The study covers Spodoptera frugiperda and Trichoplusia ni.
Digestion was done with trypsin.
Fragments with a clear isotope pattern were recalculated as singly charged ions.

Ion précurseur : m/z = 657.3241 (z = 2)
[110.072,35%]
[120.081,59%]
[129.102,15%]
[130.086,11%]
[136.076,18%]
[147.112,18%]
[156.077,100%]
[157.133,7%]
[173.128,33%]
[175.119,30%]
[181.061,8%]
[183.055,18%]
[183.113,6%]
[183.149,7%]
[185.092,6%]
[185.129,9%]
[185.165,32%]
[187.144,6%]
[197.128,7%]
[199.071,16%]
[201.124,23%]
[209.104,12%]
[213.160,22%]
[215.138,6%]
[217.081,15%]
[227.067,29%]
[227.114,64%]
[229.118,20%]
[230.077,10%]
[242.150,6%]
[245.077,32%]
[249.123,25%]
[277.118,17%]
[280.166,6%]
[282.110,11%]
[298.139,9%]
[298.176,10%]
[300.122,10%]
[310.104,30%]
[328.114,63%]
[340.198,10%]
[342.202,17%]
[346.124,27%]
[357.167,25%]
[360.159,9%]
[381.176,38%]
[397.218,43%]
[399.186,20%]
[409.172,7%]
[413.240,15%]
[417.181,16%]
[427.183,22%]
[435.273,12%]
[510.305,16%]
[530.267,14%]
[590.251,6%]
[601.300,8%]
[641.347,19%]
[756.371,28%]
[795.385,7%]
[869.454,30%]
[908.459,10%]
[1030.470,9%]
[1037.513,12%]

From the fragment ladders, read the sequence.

Since the precursor at m/z 657.3241 has charge 2+, its neutral mass is 1312.634 Da.

y ions: C-terminus first, starting mass water plus a proton (19.018):
y1 156.077: +137.059 = H
y2 227.114: +71.037 = A
y3 340.198: +113.084 = L/I
y4 397.218: +57.020 = G
y5 510.305: +113.087 = L/I
y6 641.347: +131.042 = M
y7 756.371: +115.024 = D
y8 869.454: +113.083 = L/I
From the final y ion to the whole peptide (MH+): 444.19 = a gap of unknown composition

Reading the b ions from the N-terminus, with a proton (1.007) as the start:
b2 245.077: +244.070 = a gap (could be D + E, or M(+15.99) + P, in either order)
b3 346.124: +101.047 = T

Given the precursor mass, the b ion at 346.124 and the y ion at 869.454 break bonds that are 99.07 apart: V

Partial sequence: [244.070 Da]TVLDMLGLAH. L is written for L/I.

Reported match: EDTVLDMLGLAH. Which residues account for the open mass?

- ED: calculated 244.070, observed 244.070
Its calculated mass is 1312.633 Da, and the precursor gives 1312.634.

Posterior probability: 99%
Identified fragments: immonium H = 110.072, y1 = 156.077, int. LA-CO = 157.133, int. TV-CO = 173.128, int. TV-H2O = 183.113, int. LA = 185.129, int. VL-CO = 185.165, int. TV = 201.124, y2-H2O = 209.104, int. VL = 213.160, a2 = 217.081, b2-H2O = 227.067, y2 = 227.114, int. LD = 229.118, int. GLA = 242.150, b2 = 245.077, b3-H2O = 328.114, y3 = 340.198, b3 = 346.124, int. LDM = 360.159, y4 = 397.218, int. DMLG = 417.181, b4-H2O = 427.183, y5 = 510.305, y6 = 641.347, y7 = 756.371, y8 = 869.454